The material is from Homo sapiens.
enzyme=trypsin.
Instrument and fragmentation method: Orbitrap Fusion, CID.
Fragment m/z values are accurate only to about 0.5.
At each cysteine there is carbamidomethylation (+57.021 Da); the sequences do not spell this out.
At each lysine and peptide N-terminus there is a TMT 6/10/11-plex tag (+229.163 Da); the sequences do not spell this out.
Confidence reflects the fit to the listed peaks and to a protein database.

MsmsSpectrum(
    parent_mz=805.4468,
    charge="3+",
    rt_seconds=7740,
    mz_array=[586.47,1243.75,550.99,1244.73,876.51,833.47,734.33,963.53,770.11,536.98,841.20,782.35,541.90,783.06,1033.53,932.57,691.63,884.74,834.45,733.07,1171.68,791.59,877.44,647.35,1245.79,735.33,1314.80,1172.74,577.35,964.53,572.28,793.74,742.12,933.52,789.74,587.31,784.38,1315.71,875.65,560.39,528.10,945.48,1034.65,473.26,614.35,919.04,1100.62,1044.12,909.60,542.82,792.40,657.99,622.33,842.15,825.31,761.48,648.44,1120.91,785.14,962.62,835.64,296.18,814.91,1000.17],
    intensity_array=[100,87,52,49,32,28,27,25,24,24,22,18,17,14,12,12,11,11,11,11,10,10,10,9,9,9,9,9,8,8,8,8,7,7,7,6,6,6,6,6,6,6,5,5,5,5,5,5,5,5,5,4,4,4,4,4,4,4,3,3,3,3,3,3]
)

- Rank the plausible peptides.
  VLTAFDSHAPLTVVSSSGQIR [99%]

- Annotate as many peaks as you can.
  473.26: y4 | 560.39: y5 | 647.35: y6 | 734.33: y7 | 833.47: y8 | 932.57: y9 | 1033.53: y10 | 1243.75: y12 | 622.33: y12++ | 1314.80: y13 | 657.99: y13++ | 770.11: y15++ | 614.35: b4 | 761.48: b5 | 876.51: b6 | 963.53: b7 | 1100.62: b8 | 550.99: b8++ | 1171.68: b9 | 586.47: b9++ | 691.63: b11++ | 742.12: b12++ | 791.59: b13++ | 841.20: b14++ | 884.74: b15++ | 1000.17: b18++ | 945.48: b7-H2O | 733.07: b12-H2O++ | 919.04: b16-H2O++ | 962.62: b17-H2O++ | 648.44: y6 isotope | 735.33: y7 isotope | 834.45: y8 isotope | 877.44: b6 isotope | 933.52: y9 isotope | 964.53: b7 isotope | 1172.74: b9 isotope | 1244.73: y12 isotope | 1315.71: y13 isotope

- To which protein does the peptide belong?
  Low-density lipoprotein receptor-related protein 12 (LRP12, Q9Y561), residues 331 to 351.

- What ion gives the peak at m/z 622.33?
  Peak at m/z 622.33, assigned y12++: the last 12 residues (PLTVVSSSGQIR), charge 2+.

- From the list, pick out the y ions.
  y4, y5, y6, y7, y8, y9, y10, y12, y13 and y15.

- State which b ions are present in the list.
  b4, b5, b6, b7, b8, b9, b11, b12, b13, b14, b15 and b18.